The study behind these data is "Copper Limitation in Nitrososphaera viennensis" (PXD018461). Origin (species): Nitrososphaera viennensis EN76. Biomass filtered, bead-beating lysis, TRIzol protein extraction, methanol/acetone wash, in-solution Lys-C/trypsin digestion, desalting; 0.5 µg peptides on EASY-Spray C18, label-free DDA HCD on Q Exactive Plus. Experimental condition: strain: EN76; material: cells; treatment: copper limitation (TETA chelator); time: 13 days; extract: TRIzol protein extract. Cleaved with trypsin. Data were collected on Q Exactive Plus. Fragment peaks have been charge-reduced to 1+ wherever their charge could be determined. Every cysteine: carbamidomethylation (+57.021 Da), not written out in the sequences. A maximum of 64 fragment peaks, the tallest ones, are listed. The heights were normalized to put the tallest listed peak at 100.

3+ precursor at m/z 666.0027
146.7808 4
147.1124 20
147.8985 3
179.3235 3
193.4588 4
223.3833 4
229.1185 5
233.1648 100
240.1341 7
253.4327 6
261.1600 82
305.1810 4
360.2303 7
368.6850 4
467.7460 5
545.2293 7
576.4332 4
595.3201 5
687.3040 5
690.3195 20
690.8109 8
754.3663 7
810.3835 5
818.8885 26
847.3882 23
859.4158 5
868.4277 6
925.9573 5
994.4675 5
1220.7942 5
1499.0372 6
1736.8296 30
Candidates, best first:
  FLVEKAEGQFHDRYEK: good, 90%
Modified residues: none | Theoretical neutral mass: 1994.9850 Da | Mass error: +0.6 ppm | Matched intensity: 68% | Bond coverage: 7 of 15 | Protein match: L-glutamate gamma-semialdehyde dehydrogenase (rocA, A0A060HLX1) | Species: Nitrososphaera viennensis | Residues the ladder does not order: F1-L2, A6-Q9, F10-D12, R13-E15
Fragment annotation:
147.1124	y1
229.1185	int(VE)
233.1648	a2
261.1600	b2
360.2303	b3
595.3201	y4
690.3195	y11²⁺
754.3663	y12²⁺
810.3835	y13-NH3²⁺
818.8885	y13²⁺
859.4158	y14-H2O²⁺
868.4277	y14²⁺
994.4675	y7